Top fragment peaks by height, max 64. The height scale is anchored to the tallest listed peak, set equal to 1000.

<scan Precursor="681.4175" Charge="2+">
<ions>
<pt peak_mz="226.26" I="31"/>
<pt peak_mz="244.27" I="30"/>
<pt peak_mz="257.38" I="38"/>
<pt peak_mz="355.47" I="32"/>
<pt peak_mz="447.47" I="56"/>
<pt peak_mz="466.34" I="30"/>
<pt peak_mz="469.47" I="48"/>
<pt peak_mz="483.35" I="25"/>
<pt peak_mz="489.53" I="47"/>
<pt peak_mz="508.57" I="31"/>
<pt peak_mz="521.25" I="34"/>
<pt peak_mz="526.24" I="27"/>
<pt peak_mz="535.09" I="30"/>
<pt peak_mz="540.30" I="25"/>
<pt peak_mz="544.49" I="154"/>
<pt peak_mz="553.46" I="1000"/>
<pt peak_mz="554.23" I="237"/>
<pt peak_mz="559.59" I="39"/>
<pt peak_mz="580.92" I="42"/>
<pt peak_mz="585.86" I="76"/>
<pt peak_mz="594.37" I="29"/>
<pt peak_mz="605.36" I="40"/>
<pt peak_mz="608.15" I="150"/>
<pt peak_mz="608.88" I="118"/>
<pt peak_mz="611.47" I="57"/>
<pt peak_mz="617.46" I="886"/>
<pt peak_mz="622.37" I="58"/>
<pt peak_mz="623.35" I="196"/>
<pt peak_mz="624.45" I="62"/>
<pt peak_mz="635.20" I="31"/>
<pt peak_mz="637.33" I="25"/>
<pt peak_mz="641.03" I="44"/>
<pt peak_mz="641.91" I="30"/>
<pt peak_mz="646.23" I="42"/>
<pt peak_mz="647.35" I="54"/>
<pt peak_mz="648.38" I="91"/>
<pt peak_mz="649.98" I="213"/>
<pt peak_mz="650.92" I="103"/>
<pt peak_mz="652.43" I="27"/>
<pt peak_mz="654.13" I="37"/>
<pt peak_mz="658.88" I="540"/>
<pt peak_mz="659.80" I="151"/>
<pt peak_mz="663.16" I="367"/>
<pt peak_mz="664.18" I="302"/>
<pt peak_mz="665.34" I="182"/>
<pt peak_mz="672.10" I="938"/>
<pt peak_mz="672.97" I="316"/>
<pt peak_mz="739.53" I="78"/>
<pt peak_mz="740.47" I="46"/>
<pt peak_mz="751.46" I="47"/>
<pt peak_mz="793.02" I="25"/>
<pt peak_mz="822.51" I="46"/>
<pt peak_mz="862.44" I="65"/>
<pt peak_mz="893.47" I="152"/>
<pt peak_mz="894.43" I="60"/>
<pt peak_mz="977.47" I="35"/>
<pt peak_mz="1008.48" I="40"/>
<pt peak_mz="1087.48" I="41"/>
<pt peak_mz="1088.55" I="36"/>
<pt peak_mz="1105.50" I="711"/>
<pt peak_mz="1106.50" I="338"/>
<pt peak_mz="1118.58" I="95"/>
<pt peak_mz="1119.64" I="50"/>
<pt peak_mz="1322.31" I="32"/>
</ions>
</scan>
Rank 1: KKPDAAKPGPKPK
Match probability: 99%
Other contenders: -
PTMs: none; Formula: C62H108N18O16; Error: +1.0 ppm; Explained intensity: 55%; Protein: Hyaluronan/mRNA-binding protein domain-containing protein (BEMITA_LOCUS2887, A0A9P0EXT2); Location: 77-89; Species: Bemisia tabaci; Neutral mass: 1360.820 Da; Stretches of unproven order: D4-A5, G9-K11, P12-K13
Ion assignments: y_5 at 526.24, b_5 at 540.30, y_11-H2O^2+ at 544.49, y_11^2+ at 553.46, b_6-NH3 at 594.37, y_6-H2O at 605.36, y_12^2+ at 617.46, y_6 at 623.35, y_6 M+1 at 624.45, p-H2O^2+ at 672.10, b_7 at 739.53, b_7 M+1 at 740.47, y_7 at 751.46, y_8 at 822.51, y_9 or b_9 at 893.47, y_10 at 1008.48, y_11-H2O at 1087.48, y_11 at 1105.50, y_11 M+1 at 1106.50, b_11 at 1118.58, b_11 M+1 at 1119.64

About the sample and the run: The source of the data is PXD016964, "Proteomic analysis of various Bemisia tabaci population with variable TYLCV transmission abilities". The sample comes from Bemisia tabaci. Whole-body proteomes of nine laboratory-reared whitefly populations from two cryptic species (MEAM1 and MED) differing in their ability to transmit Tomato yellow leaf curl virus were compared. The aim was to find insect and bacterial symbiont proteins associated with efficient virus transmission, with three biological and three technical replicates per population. Recorded for this sample: material: whole adult insects; medium: cotton seedlings. The sample was digested using trypsin. The data come from LTQ Orbitrap Velos. Fragment masses are of low resolution, good to about 0.5 m/z.